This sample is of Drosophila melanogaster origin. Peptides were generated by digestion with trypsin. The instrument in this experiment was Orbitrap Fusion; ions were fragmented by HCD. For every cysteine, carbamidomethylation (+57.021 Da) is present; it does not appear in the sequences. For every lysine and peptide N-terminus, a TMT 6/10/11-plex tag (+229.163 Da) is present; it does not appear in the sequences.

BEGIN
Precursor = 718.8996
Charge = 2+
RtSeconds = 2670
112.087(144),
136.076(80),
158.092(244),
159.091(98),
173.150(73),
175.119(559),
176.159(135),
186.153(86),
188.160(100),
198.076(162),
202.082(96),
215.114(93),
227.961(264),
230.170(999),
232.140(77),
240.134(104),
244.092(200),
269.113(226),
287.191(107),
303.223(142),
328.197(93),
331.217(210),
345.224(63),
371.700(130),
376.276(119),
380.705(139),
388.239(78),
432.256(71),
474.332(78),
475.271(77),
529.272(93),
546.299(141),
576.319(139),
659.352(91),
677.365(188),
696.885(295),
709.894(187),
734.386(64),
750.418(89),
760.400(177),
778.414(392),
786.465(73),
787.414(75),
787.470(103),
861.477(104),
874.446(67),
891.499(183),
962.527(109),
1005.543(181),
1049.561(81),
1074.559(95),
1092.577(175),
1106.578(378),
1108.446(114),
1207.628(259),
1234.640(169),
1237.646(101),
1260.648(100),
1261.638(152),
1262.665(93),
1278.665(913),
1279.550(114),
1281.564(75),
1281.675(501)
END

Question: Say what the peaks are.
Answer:
m/z 112.087: immonium R-NH3
m/z 158.092: y1-NH3
m/z 175.119: y1
m/z 202.082: internal-NS
m/z 215.114: y2-NH3
m/z 230.170: tag ion
m/z 232.140: y2
m/z 303.223: a1
m/z 328.197: y3-NH3
m/z 331.217: b1
m/z 345.224: y3
m/z 388.239: b2
m/z 432.256: y4
m/z 475.271: b3
m/z 529.272: y5-NH3
m/z 546.299: y5
m/z 576.319: b4
m/z 659.352: b5-H2O
m/z 677.365: b5
m/z 709.894: prec-H2O++
m/z 750.418: a6
m/z 760.400: b6-H2O
m/z 778.414: b6
m/z 861.477: y8
m/z 891.499: b7
m/z 962.527: y9
m/z 1005.543: b8
m/z 1049.561: y10
m/z 1074.559: b9-H2O
m/z 1092.577: b9
m/z 1106.578: y11

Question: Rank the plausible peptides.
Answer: TGSTTTLNSLGR
Confidence in the match: very strong, 99%
Other candidates: none found

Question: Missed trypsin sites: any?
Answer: It has none.

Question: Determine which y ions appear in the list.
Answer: y1, y2, y3, y4, y5, y8, y9, y10 and y11.